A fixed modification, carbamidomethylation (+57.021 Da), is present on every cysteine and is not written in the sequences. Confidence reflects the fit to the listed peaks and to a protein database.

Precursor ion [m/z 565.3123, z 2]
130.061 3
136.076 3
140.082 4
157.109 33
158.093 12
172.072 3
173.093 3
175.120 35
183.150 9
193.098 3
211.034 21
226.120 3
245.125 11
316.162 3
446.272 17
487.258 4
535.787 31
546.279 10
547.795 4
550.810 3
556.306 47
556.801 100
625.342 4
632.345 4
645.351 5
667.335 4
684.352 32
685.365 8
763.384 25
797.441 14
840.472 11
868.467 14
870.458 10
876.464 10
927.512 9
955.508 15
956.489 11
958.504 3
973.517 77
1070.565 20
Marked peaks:
175.120 y1 +R
446.272 y4 +IAS
632.345 y6 +GE
763.384 y7 +M
876.464 y8 +I
973.517 y9 +P
487.258 y9 2+
684.352 b6
797.441 b7 +I
868.467 b8 +A
955.508 b9 +S
157.109 y1-H2O
158.093 y1-NH3
245.125 y2-NH3
316.162 y3-NH3
956.489 y9-NH3
667.335 b6-NH3
927.512 a9
556.306 precursor-H2O 2+
556.801 precursor-NH3 2+
Best match: RPIMGEIASR 99%
Modified residues: none
Monoisotopic mass: 1128.6074 Da
Precursor error: +2.4 ppm
Share of listed intensity explained: 75%
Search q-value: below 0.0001
Measured neutral mass: 1128.610 Da

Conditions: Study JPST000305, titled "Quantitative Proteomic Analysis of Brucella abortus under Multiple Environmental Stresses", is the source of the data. The sample derives from Brucella abortus. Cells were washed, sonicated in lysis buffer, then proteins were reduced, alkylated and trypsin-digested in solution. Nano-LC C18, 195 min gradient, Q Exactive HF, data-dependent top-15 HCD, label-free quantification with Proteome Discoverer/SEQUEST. Recorded for this sample: strain: 104-M; material: cells. Enzyme: trypsin.